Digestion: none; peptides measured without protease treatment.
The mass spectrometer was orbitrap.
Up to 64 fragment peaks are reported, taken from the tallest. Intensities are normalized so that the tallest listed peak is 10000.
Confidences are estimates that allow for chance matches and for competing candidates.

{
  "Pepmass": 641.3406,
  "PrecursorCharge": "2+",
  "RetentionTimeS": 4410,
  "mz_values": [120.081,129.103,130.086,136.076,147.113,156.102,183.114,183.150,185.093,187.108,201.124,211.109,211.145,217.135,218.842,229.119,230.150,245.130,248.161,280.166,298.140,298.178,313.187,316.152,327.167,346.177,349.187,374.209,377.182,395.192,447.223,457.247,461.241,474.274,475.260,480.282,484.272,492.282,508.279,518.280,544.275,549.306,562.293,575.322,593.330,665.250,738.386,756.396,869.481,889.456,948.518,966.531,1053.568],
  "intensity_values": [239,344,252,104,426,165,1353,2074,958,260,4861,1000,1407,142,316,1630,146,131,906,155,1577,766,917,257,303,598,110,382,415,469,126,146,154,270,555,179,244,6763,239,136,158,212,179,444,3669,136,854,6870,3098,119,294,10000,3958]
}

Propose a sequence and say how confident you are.
EVSPLYTPFTK
Estimated confidence: 99%

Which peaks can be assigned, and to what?
120.081: imm(F)
129.103: y1-H2O
130.086: y1-NH3
136.076: imm(Y)
147.113: y1
183.150: internal-PL-CO
185.093: internal-SP
187.108: internal-VS
201.124: a2
211.109: b2-H2O
211.145: internal-PL
217.135: internal-PF-CO
229.119: b2
230.150: y2-H2O
245.130: internal-PF
248.161: y2
280.166: internal-SPL-H2O
298.140: b3-H2O
298.178: internal-SPL
316.152: b3
346.177: internal-TPF
374.209: internal-PLY
395.192: b4-H2O
447.223: internal-TPFT
461.241: internal-SPLY
474.274: y4-H2O
475.260: y4-NH3
492.282: y4
508.279: b5-H2O
518.280: y9-H2O 2+
575.322: y5-H2O
593.330: y5
738.386: y6-H2O
756.396: y6
869.481: y7
948.518: y8-H2O
966.531: y8
1053.568: y9

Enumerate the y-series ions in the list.
y1, y2, y4, y5, y6, y7, y8 and y9.